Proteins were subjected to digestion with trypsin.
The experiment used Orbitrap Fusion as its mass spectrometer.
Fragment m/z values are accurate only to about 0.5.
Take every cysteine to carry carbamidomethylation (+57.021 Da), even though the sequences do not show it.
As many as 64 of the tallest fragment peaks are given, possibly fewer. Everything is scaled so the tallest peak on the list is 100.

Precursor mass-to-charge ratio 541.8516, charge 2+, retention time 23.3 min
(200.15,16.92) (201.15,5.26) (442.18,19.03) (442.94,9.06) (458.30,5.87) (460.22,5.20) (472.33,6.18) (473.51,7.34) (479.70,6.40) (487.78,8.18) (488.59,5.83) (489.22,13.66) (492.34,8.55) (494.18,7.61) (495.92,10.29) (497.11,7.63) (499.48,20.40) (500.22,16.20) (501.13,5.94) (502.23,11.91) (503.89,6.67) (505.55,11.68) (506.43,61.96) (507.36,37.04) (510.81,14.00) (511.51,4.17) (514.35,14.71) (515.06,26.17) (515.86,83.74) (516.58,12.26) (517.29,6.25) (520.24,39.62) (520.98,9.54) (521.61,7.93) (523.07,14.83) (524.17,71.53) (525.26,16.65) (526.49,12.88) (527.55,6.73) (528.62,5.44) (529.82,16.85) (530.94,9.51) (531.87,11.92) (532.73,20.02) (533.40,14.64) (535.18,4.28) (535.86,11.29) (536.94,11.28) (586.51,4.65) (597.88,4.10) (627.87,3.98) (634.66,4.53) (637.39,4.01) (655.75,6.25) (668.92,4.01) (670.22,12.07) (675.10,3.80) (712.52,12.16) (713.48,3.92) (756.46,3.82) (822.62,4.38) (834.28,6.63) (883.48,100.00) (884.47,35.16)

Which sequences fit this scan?
AKPSIIIVNK (confidence 0.95)

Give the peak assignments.
200.15 is b2, 506.43 is y9^2+, 532.73 is prec-H2O^2+, 586.51 is y5, 822.62 is b8, 883.48 is y8, 884.47 is y8 iso1

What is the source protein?
GTPase Der (der, A0AAC9W401), residues 288 to 297.